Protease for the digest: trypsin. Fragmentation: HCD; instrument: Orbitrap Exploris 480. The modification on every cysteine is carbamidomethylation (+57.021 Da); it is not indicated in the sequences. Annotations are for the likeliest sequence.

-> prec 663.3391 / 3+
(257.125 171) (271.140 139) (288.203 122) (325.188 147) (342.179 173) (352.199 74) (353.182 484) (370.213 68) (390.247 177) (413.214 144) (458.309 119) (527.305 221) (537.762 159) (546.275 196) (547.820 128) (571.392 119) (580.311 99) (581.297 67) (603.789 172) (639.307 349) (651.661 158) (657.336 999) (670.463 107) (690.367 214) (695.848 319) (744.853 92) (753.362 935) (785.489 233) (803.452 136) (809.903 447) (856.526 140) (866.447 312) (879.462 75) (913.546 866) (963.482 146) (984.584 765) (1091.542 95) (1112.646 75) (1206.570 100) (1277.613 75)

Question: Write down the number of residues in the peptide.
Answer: It contains 16 residues.

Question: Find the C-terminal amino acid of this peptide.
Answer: Arginine, symbol R.

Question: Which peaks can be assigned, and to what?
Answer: y3+ +SKR at 390.247 | y4+ +H at 527.305 | y5+ +Y at 690.367 | y6+ +L at 803.452 | y7+ +C at 963.482 | y8+ +Q at 1091.542 | y8++ at 546.275 | y9+ +D at 1206.570 | y9++ at 603.789 | y10+ +A at 1277.613 | y10++ at 639.307 | y11++ +L at 695.848 | y12++ +D at 753.362 | y13++ +I at 809.903 | y14++ +L at 866.447 | b2+ +QQ at 257.125 | b3+ +L at 370.213 | y8-NH3++ at 537.762 | y12-NH3++ at 744.853 | b3-H2O+ at 352.199 | b3-NH3+ at 353.182 | b5-H2O+ at 580.311 | b5-NH3+ at 581.297 | b8-H2O+ at 879.462 | precursor-H2O+++ at 657.336

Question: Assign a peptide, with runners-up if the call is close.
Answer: QQLIDLADQCLYHSKR - 99%
Likely co-fragmented peptide: AAAQAGADVIAVIR, charge 2, m/z 663.38; its peaks: y2+ at 288.203 | b4+ at 342.179 | b5+ at 413.214 | y4+ at 458.309 | y5+ at 571.392 | y6+ at 670.463 | y7+ at 785.489 | y8+ at 856.526 | y9+ at 913.546 | y10+ at 984.584 | y11+ at 1112.646